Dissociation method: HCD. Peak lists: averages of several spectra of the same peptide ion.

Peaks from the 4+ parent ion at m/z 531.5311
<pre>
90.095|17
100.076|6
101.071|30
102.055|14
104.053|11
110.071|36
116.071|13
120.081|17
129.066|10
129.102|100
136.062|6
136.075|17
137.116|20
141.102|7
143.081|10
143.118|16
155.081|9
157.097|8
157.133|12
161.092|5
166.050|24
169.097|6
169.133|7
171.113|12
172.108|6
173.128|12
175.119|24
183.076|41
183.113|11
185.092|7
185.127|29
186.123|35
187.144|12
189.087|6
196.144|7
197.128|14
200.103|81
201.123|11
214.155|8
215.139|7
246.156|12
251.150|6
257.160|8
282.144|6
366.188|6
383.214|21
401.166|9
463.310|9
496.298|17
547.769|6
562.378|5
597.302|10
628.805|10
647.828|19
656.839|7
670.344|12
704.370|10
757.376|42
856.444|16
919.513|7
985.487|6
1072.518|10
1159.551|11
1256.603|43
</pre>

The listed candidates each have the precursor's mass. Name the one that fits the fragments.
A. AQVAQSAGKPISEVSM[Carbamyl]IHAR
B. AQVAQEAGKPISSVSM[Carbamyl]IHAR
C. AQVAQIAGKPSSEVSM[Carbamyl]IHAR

Answer: C
Per candidate, the matched b and y ions number 10 for A, 8 for B and 13 for C.

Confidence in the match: 99%
Peaks accounted for:
| m/z | ion |
|---|---|
| 101.071 | imm. Q |
| 102.055 | imm. E |
| 104.053 | imm. M |
| 110.071 | imm. H |
| 172.108 | a2 |
| 175.119 | y1 |
| 183.076 | b2-NH3 |
| 200.103 | b2 |
| 246.156 | y2 |
| 257.160 | int AGK |
| 282.144 | b3-NH3 |
| 366.188 | y3-NH3 |
| 383.214 | y3 |
| 401.166 | int PSSE |
| 496.298 | y4 |
| 628.805 | y11 2+ |
| 670.344 | y5 |
| 757.376 | y6 |
| 856.444 | y7 |
| 985.487 | y8 |
| 1072.518 | y9 |
| 1159.551 | y10 |
| 1256.603 | y11 |